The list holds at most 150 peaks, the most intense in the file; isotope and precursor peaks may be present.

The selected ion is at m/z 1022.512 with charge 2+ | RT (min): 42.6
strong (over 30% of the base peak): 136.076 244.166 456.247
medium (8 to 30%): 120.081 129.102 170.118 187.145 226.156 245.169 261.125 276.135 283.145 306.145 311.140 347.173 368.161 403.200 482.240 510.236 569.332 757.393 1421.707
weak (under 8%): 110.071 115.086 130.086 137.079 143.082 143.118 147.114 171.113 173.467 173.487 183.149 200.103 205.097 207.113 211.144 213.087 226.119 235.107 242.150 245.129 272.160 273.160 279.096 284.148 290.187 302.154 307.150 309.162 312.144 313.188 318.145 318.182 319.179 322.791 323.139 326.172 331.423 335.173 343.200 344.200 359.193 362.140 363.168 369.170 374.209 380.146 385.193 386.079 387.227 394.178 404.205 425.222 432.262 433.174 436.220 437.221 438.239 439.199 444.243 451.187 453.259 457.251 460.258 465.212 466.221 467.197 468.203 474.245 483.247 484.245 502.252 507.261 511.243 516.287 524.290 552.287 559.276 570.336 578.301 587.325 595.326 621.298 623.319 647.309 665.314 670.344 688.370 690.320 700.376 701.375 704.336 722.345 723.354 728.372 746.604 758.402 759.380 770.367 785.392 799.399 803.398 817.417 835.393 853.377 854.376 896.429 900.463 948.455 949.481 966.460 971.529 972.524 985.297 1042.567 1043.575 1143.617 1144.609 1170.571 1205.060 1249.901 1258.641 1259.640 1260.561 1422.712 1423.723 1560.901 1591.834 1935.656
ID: AAYFGIYDTAK(+86.04)GMLPDPK
ID confidence: strong, 90%
Alternative assignments: -
PTMs: hydroxyisobutyrylation on K11; Monoisotopic mass: 2043.0023 Da; Explained intensity: 70%; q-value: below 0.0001; Organism: Mus musculus; Residues whose order the peaks leave open: none
Annotated peaks:
- a2, 115.086
- imm(F), 120.081
- y1-H2O, 129.102
- y1-NH3, 130.086
- imm(Y), 136.076
- imm(Y) 13C, 137.079
- b2, 143.082
- internal GI-CO, 143.118
- y1, 147.114
- internal GI, 171.113
- internal LP-CO, 183.149
- internal FG, 205.097
- internal AY-CO, 207.113
- internal LP, 211.144
- internal PD, 213.087
- y2-H2O, 226.156
- internal AY, 235.107
- y2, 244.166
- y2 13C, 245.169
- internal K(+86.04)G, 272.160
- internal YD, 279.096
- internal YF-CO, 283.145
- internal YF-CO 13C, 284.148
- internal GML, 302.154
- b3, 306.145
- b3 13C, 307.150
- internal YF, 311.140
- internal YF 13C, 312.144
- internal FGI, 318.182
- internal LPD, 326.172
- internal AK(+86.04)G, 343.200
- y3, 359.193
- internal YFG, 368.161
- internal YDT, 380.146
- internal TAK(+86.04), 387.227
- internal K(+86.04)GM, 403.200
- internal K(+86.04)GM 13C, 404.205
- y4-H2O, 438.239
- internal AYFG, 439.199
- internal YDTA, 451.187
- y4, 456.247
- y4 13C, 457.251
- a5, 482.240
- a5 13C, 483.247
- internal DTAK(+86.04), 502.252
- b5, 510.236
- b5 13C, 511.243
- internal K(+86.04)GML, 516.287
- y5, 569.332
- y5 13C, 570.336
- a6, 595.326
- b6, 623.319
- y6, 700.376
- y6 13C, 701.375
- y7, 757.393
- y7 13C, 758.402
- y13-NH3++, 759.380
- y8, 971.529
- y8 13C, 972.524
- y9, 1042.567
- y9 13C, 1043.575
- y10, 1143.617
- y11, 1258.641
- y11 13C, 1259.640
- y12, 1421.707
- y12 13C, 1422.712
- y12 13C2, 1423.723
- y14, 1591.834

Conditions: Taxonomy: Mus musculus. Protease: trypsin. The spectra come from Q Exactive Plus, and fragmentation was by HCD.